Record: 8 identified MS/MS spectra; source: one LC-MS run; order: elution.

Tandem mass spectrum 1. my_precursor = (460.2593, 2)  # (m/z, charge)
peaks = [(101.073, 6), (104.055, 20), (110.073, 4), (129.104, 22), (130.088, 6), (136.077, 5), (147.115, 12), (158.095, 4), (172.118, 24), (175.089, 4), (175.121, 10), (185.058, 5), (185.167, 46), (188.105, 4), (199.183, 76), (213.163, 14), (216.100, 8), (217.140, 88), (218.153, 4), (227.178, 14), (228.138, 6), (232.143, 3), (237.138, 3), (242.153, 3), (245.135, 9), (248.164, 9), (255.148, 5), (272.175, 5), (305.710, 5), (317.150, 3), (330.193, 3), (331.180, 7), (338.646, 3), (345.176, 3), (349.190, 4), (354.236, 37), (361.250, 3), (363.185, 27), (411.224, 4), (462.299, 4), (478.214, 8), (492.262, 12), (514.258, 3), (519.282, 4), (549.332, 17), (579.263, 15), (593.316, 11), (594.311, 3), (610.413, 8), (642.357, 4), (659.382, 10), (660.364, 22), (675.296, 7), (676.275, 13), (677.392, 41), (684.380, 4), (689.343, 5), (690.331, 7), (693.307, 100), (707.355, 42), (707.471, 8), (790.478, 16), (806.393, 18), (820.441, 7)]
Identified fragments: 185.167 (a(2)), 707.355 (y(6)), 213.163 (b(2)), 492.262 (y(4)), 593.316 (y(5)), 175.121 (y(1)), 690.331 (y(6)-NH3), 820.441 (y(7)), 136.077 (immonium Y), 272.175 (y(2)), 689.343 (y(6)-H2O), 255.148 (y(2)-NH3), 158.095 (y(1)-NH3), 345.176 (y(6)-H2O++)
What it could be: {"VLNTGYPR": "99%"}
Calculated monoisotopic mass: 918.4923 Da
Precursor mass error: +12.7 ppm
Explained intensity: 20%
Observed mass: 918.504 Da
Order taken from the database: G5-Y6
Probable second peptide in the scan: IINTDMGR (2+), giving 227.178 (b(2)), 232.143 (y(2)), 363.185 (y(3)), 478.214 (y(4)), 579.263 (y(5)), 693.307 (y(6)), 806.393 (y(7))

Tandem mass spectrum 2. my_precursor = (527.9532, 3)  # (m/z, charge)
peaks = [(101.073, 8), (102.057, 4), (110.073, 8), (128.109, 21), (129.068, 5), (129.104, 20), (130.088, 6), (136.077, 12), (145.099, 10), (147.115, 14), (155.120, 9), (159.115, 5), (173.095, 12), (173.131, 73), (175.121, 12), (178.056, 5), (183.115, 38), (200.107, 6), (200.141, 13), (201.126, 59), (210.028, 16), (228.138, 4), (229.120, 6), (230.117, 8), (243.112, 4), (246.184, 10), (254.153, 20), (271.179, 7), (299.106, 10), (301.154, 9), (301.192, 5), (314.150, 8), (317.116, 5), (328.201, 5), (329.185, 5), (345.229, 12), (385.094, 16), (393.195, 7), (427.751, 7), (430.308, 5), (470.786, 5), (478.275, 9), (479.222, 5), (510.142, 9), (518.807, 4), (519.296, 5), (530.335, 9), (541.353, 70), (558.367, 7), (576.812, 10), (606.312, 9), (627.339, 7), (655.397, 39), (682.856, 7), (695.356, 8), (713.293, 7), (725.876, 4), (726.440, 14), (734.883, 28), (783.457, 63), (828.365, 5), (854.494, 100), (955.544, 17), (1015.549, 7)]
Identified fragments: 173.131 (a(2)), 201.126 (b(2)), 183.115 (b(2)-H2O), 734.883 (y(14)++), 129.104 (y(1)-H2O), 147.115 (y(1)), 576.812 (y(11)++), 246.184 (y(2)), 606.312 (b(6)-H2O), 101.073 (immonium Q), 110.073 (immonium H), 682.856 (y(13)-NH3++), 1015.549 (y(10)), 558.367 (y(5)), 627.339 (y(12)++), 130.088 (y(1)-NH3), 301.192 (a(3)), 430.308 (y(4)), 329.185 (b(3)), 102.057 (immonium E), 725.876 (y(14)-H2O++)
What it could be: {"LSQTHGDEGVQAIVK": "99%"}
Calculated monoisotopic mass: 1580.8158 Da
Precursor mass error: +13.8 ppm
Explained intensity: 35%
Observed mass: 1580.838 Da
Order taken from the database: G6-V10, A12-I13

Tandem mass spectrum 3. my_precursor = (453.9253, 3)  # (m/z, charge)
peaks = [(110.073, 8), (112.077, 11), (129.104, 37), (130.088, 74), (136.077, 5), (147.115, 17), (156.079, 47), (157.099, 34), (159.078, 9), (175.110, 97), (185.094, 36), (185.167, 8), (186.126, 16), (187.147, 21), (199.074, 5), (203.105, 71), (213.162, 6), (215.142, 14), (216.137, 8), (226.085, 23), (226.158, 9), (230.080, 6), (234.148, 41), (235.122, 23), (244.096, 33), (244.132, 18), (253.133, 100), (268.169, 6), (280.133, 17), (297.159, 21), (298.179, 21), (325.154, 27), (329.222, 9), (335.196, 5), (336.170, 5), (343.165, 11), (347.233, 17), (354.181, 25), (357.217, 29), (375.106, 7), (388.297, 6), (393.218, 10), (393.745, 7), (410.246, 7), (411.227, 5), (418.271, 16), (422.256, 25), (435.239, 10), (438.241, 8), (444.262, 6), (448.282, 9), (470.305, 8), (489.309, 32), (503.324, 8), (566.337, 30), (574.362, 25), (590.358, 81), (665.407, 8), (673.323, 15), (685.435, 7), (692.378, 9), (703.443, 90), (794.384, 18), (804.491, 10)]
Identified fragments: 130.088 (y(1)-NH3), 129.104 (y(1)-H2O), 574.362 (y(5)), 147.115 (y(1)), 673.323 (b(6)), 503.324 (y(4)), 230.080 (b(2)), 388.297 (y(3))
What it could be: {"DNVKDTIADLKK": "90%"}
Calculated monoisotopic mass: 1358.7405 Da
Precursor mass error: +9.9 ppm
Explained intensity: 13%
Observed mass: 1358.754 Da
Order taken from the database: D1-N2, V3-T6, L10-K11
Probable second peptide in the scan: TTLTAAISK (2+), giving 203.105 (b(2)), 234.148 (y(2)), 347.233 (y(3)), 418.271 (y(4)), 489.309 (y(5)), 590.358 (y(6)), 703.443 (y(7)), 804.491 (y(8))

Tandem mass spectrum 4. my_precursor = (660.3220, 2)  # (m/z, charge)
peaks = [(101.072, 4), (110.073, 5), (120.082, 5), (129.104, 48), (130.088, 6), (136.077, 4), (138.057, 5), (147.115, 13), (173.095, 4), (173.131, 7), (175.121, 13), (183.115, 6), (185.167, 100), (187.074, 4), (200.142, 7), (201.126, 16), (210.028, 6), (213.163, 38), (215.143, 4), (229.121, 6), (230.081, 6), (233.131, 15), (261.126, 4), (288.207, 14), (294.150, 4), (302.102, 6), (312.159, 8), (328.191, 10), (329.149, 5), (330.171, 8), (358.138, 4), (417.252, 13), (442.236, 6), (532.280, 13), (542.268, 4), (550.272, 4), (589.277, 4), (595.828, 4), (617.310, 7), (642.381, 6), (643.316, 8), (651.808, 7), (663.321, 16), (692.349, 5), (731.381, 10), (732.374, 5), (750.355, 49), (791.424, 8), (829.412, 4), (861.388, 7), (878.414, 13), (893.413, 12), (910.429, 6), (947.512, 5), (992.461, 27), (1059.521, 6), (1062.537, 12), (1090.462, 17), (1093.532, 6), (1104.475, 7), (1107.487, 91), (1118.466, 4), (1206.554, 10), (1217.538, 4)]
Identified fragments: 185.167 (a(2)), 1107.487 (y(9)), 750.355 (y(6)), 213.163 (b(2)), 992.461 (y(8)), 1090.462 (y(9)-NH3), 663.321 (y(5)), 288.207 (y(2)), 878.414 (y(7)), 532.280 (y(4)), 175.121 (y(1)), 417.252 (y(3)), 1206.554 (y(10)), 328.191 (b(3)), 651.808 (p-NH3++), 861.388 (y(7)-NH3), 230.081 (int(DN)), 442.236 (b(4)), 329.149 (int(VDN)), 101.072 (immonium Q), 358.138 (int(DNQ))
What it could be: {"IVDNQSMDELR": "90%"}
Calculated monoisotopic mass: 1318.6187 Da
Precursor mass error: +8.1 ppm
Explained intensity: 59%
Observed mass: 1318.629 Da
Order taken from the database: none

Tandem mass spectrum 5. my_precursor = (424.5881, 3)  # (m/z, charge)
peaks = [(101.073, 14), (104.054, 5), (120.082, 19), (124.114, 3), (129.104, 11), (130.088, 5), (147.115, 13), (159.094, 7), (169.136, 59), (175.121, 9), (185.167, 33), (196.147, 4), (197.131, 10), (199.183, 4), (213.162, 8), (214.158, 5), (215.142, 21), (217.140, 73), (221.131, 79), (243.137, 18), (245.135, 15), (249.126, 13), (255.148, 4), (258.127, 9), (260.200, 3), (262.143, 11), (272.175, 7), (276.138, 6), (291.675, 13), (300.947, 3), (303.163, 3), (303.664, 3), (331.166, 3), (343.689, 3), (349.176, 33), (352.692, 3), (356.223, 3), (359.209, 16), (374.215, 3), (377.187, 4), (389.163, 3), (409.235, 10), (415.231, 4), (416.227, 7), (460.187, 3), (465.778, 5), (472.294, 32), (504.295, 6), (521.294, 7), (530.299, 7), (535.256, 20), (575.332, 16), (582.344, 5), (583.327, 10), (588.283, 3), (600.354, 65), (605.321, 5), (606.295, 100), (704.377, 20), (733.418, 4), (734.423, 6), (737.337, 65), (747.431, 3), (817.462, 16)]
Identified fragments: 185.167 (a(2)), 704.377 (y(6)), 575.332 (y(5)), 817.462 (y(7)), 409.235 (y(7)++), 175.121 (y(1)), 213.162 (b(2)), 530.299 (y(9)++), 521.294 (y(9)-H2O++), 504.295 (y(4)), 465.778 (y(8)++), 352.692 (y(6)++), 343.689 (y(6)-H2O++)
What it could be: {"VIEIIEASNKR": "90%"}
Calculated monoisotopic mass: 1270.7245 Da
Precursor mass error: +14.1 ppm
Explained intensity: 15%
Observed mass: 1270.742 Da
Order taken from the database: V1-I2, S8-K10

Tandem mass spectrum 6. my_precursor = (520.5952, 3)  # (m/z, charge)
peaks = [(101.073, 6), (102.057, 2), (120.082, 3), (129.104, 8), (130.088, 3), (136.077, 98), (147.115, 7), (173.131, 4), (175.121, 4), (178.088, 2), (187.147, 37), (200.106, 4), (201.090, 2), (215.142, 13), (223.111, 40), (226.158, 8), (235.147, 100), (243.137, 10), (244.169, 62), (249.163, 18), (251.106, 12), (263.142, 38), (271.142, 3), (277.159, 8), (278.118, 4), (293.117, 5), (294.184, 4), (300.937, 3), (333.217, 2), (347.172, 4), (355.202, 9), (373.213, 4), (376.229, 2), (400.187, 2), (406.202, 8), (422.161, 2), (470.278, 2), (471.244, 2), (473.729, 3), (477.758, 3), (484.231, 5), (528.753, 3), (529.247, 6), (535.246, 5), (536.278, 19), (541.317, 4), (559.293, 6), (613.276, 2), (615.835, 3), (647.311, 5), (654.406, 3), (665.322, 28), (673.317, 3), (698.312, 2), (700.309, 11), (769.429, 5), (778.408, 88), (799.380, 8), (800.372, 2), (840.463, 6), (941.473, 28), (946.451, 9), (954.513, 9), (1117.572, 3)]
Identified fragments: 187.147 (a(2)), 215.142 (b(2)), 700.309 (y(6)), 946.451 (y(8)), 799.380 (y(7)), 406.202 (y(11)+++), 529.247 (y(9)-NH3++), 101.073 (immonium Q), 484.231 (y(4)), 175.121 (y(1)), 347.172 (y(3)), 120.082 (immonium F), 528.753 (y(9)-H2O++), 473.729 (y(8)++), 673.317 (y(12)++), 613.276 (y(5)), 102.057 (immonium E)
What it could be: {"TLEAAQFVSEHGDR": "90%"}
Calculated monoisotopic mass: 1558.7376 Da
Precursor mass error: +16.8 ppm
Explained intensity: 15%
Observed mass: 1558.764 Da
Order taken from the database: T1-L2, A4-Q6, G12-D13

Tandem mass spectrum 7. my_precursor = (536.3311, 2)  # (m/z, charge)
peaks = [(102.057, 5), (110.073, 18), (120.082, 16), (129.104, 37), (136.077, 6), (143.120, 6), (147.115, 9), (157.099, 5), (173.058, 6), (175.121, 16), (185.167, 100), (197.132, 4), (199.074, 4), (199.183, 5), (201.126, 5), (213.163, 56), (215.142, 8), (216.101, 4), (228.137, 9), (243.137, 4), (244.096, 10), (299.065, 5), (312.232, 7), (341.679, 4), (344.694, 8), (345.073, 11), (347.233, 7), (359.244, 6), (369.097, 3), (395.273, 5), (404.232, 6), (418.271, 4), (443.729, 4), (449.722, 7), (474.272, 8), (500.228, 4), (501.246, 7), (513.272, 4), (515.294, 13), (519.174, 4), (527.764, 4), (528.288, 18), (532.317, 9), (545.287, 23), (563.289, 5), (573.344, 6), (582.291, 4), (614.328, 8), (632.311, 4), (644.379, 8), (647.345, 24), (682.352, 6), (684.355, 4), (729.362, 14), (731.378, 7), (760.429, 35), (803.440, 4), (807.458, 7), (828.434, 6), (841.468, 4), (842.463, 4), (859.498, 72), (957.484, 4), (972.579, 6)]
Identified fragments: 185.167 (a(2)), 859.498 (y(8)), 213.163 (b(2)), 129.104 (y(1)-H2O), 760.429 (y(7)), 647.345 (y(6)), 515.294 (y(5)-NH3), 532.317 (y(5)), 147.115 (y(1)), 347.233 (y(3)), 312.232 (b(3)), 972.579 (y(9)), 201.126 (int(SI)), 418.271 (y(4))
What it could be: {"VIVIDNASIK": "99%"}
Calculated monoisotopic mass: 1070.6336 Da
Precursor mass error: +13.1 ppm
Explained intensity: 52%
Observed mass: 1070.648 Da
Order taken from the database: S8-I9

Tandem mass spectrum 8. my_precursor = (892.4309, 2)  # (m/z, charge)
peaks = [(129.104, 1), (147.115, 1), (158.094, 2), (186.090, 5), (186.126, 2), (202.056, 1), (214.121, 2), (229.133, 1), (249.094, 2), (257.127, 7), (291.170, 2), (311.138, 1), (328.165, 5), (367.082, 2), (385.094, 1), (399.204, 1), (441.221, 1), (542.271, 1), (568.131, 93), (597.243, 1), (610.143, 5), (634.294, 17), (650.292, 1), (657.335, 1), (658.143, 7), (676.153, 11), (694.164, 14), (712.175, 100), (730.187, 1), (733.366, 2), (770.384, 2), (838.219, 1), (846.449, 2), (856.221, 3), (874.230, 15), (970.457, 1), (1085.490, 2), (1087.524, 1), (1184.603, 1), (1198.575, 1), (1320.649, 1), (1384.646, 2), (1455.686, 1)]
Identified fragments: 634.294 (y(6)), 733.366 (y(7)), 249.094 (b(2)), 846.449 (y(8)), 291.170 (y(3)), 147.115 (y(1)), 597.243 (b(5)), 129.104 (y(1)-H2O)
What it could be: {"M[+15.9949]TANYNNILVPMDGSK": "90%"}
Calculated monoisotopic mass: 1782.8281 Da
Precursor mass error: +10.8 ppm
Explained intensity: 9%
Observed mass: 1782.847 Da
Order taken from the database: M1-T2, A3-Y5, N6-I8, P11-D13, G14-S15
Probable second peptide in the scan: NAAAAGELDAEDLTFM[+15.9949]K (2+), giving 186.090 (b(2)), 257.127 (b(3)), 328.165 (b(4)), 399.204 (b(5)), 441.221 (y(3)), 542.271 (y(4)), 770.384 (y(6)), 1085.490 (y(9)), 1198.575 (y(10)), 1384.646 (y(12)), 1455.686 (y(13))

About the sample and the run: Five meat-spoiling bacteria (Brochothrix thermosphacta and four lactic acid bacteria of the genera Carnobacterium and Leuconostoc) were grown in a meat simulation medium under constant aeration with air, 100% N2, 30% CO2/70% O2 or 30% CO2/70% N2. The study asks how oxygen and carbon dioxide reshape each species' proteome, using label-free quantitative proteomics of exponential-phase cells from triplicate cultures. Experimental condition: material: bacterial cells; medium: meat simulation medium; time: exponential growth phase. The peptides result from digestion with trypsin. Acquired on Q Exactive HF-X with HCD.